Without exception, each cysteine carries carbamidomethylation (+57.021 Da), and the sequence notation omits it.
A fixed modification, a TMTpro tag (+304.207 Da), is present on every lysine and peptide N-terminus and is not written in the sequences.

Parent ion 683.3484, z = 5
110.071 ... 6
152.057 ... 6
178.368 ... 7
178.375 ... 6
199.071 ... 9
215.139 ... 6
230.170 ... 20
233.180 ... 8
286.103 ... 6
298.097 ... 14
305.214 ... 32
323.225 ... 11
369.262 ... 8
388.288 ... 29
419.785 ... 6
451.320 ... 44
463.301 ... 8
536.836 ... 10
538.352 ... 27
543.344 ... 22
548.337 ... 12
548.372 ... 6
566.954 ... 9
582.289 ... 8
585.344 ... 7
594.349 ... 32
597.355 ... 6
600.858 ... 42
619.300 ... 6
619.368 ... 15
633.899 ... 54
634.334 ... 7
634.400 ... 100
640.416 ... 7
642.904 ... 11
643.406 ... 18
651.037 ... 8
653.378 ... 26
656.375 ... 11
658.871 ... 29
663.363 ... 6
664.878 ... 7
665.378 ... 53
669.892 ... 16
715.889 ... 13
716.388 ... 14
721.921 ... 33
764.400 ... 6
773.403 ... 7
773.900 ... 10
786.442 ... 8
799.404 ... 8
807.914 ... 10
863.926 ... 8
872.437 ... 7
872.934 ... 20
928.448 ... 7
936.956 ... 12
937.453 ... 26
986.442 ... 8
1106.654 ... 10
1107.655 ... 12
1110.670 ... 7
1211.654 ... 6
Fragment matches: y1 +K 451.320 | y2 +S 538.352 | y3 +D 653.378 | y4²⁺ +K 543.344 | y5²⁺ +D 600.858 | y6²⁺ +E 665.378 | y7²⁺ +L 721.921 | y8²⁺ +E 786.442 | b1²⁺ +K 369.262 | b2²⁺ +T 419.785 | b3²⁺ +S 463.301 | b4²⁺ +F 536.836 | b5²⁺ +D 594.349 | b6²⁺ +E 658.871 | b7²⁺ +N 715.889 | b8²⁺ +D 773.403 | y6-H2O²⁺ 656.375 | b5-H2O²⁺ 585.344 | b8-H2O²⁺ 764.400 | b9-H3PO4²⁺ 807.914 | b10-H3PO4²⁺ 872.437 | b11-H3PO4²⁺ 936.956 | internal-DK 548.337 | internal-DKD 663.363 | cleaved tag 305.214 | b7²⁺ iso1 716.388 | b8²⁺ iso1 773.900 | b11-H3PO4²⁺ iso1 937.453
Shortlist:
1. KTSFDENDS(+79.97)EELEDKDSK, probability 0.99
Intensity explained: 52%
Bonds covered: 16 of 17
From protein: Eukaryotic translation initiation factor 5B (Eif5b, Q05D44)
Position in protein: 106-123
Residues the ladder does not order: S9-E10

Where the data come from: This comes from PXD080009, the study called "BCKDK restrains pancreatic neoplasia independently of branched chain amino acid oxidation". The sample was taken from Mus musculus. Cleaved with trypsin. The spectra come from Orbitrap Fusion Lumos, and fragmentation was by HCD.